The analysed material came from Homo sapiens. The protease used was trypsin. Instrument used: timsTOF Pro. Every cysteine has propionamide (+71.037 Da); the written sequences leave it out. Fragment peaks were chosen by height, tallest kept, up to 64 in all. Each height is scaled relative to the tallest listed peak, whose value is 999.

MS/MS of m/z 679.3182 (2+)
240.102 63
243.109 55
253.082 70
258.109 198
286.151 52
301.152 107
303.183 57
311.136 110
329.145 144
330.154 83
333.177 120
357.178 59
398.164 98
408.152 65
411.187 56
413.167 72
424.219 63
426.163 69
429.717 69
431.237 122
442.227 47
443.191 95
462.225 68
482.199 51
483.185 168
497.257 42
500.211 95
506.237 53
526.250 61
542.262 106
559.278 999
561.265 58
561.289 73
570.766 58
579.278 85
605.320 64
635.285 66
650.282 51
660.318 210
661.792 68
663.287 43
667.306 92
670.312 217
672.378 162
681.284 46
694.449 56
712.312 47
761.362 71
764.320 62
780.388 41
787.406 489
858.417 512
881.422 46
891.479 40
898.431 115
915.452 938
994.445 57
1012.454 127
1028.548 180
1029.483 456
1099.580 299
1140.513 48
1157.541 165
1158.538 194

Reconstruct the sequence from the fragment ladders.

Precursor m/z 679.3182, charge 2+, neutral mass 1356.622 Da.

Here is the y series, read from the C-terminus and starting from water plus a proton (19.018):
y ion 333.177: +314.159 = a gap, perhaps K + W
y ion 462.225: +129.048 = E
y ion 559.278: +97.053 = P
y ion 660.318: +101.040 = T
y ion 761.362: +101.044 = T
y ion 858.417: +97.055 = P
y ion 915.452: +57.035 = G
y ion 1029.483: +114.031 = N
y ion 1157.541: +128.058 = a gap, perhaps Q, or A + G
Spacing between the final y ion and MH+: 200.09 = a gap, perhaps A + E

The b ladder begins at 1.007 (a proton) and is read from the N-terminus:
b ion 258.109: +257.102 = a gap, perhaps A + W, or E + Q
b ion 329.145: +71.036 = A
b ion 443.191: +114.046 = N
b ion 500.211: +57.020 = G

The complement of y 1157.541 lies 57.01 from b 258.109: G

Result: (200.09 Da)GANGPTTPE(314.159 Da), incomplete where a mass is shown.

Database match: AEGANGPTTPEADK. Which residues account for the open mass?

The gap of 200.09 is AE, calculated 200.080.
The gap of 314.159 is ADK, calculated 314.159.
Calculated mass 1356.616 Da; observed 1356.622 Da.

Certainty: 0.99
Marked peaks:
mz,ion
240.102,b3-H2O
243.109,internal GAN
258.109,b3
301.152,a4
311.136,b4-H2O
329.145,b4
333.177,y3
357.178,internal GPTT
413.167,internal PEAD
426.163,b5-NH3
429.717,y8^2
443.191,b5
462.225,y4
482.199,b6-H2O
483.185,b6-NH3
500.211,b6
506.237,y10-H2O^2
526.250,internal PTTPE
542.262,y11-NH3^2
559.278,y5
570.766,y12-NH3^2
579.278,y12^2
635.285,y13-NH3^2
660.318,y6
670.312,prec-H2O^2
681.284,b8-NH3
761.362,y7
858.417,y8
898.431,y9-NH3
915.452,y9
1012.454,y10-NH3
1029.483,y10
1140.513,y12-NH3
1157.541,y12
1158.538,y12 iso1